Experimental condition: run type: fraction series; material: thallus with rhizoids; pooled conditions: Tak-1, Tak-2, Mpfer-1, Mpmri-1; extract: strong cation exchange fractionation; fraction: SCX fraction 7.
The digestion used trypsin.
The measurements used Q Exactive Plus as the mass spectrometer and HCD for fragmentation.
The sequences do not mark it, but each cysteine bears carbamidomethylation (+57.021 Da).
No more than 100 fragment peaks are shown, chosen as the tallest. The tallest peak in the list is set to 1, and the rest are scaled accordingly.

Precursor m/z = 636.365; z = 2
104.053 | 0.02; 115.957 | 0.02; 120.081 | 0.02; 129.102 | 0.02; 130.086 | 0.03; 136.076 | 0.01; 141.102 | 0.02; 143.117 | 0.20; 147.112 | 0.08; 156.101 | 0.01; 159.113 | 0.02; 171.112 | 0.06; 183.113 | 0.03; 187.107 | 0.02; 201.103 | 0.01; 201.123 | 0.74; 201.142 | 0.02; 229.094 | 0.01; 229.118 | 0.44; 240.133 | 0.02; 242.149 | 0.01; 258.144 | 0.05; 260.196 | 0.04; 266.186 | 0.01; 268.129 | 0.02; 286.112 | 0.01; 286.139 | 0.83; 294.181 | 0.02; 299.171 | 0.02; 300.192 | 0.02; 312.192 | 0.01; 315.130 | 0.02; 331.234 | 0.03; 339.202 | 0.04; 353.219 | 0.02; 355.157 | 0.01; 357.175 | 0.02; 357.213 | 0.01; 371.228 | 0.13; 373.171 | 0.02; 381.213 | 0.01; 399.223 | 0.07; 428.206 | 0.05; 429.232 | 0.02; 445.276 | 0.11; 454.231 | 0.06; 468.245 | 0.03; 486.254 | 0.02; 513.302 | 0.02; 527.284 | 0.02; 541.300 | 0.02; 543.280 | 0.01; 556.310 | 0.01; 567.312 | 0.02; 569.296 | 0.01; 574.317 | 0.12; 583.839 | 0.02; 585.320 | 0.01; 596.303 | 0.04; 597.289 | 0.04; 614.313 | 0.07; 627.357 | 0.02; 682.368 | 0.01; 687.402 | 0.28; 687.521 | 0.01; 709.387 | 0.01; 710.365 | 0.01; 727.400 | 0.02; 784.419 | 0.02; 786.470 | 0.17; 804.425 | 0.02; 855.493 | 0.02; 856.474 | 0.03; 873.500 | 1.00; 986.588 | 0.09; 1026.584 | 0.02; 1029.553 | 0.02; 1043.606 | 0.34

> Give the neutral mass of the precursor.
With 1.00728 as the proton mass, (m/z − 1.00728) × 2 = 1270.715 Da.

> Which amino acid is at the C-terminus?
K = lysine.

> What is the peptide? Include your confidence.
{"DLGISVLENAIK": "almost certain, 99%"}

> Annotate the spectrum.
m/z 147.11: y1
m/z 260.20: y2
m/z 331.23: y3
m/z 445.28: y4
m/z 574.32: y5
m/z 687.40: y6
m/z 786.47: y7
m/z 873.50: y8
m/z 986.59: y9
m/z 1043.61: y10
m/z 229.12: b2
m/z 286.14: b3
m/z 399.22: b4
m/z 486.25: b5
m/z 585.32: b6
m/z 129.10: y1-H2O
m/z 130.09: y1-NH3
m/z 556.31: y5-H2O
m/z 855.49: y8-H2O
m/z 856.47: y8-NH3
m/z 1026.58: y10-NH3
m/z 513.30: y10-H2O++
m/z 268.13: b3-H2O
m/z 381.21: b4-H2O
m/z 468.25: b5-H2O
m/z 567.31: b6-H2O
m/z 201.12: a2
m/z 258.14: a3
m/z 371.23: a4
m/z 627.36: precursor-H2O++
m/z 143.12: LG-CO internal
m/z 159.11: SV-CO internal
m/z 171.11: LG internal
m/z 187.11: SV internal
m/z 299.17: NAI internal
m/z 300.19: ISV internal
m/z 315.13: ENA internal
m/z 357.18: LEN internal
m/z 357.21: GISV internal
m/z 429.23: SVLE internal

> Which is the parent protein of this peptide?
S1 motif domain-containing protein (AXG93_3384s1210, A0A176WEU9), residues 257 to 268.

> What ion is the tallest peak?
The peak at m/z 873.500 is the ion y8, which here means the last 8 residues (SVLENAIK), charge 1+.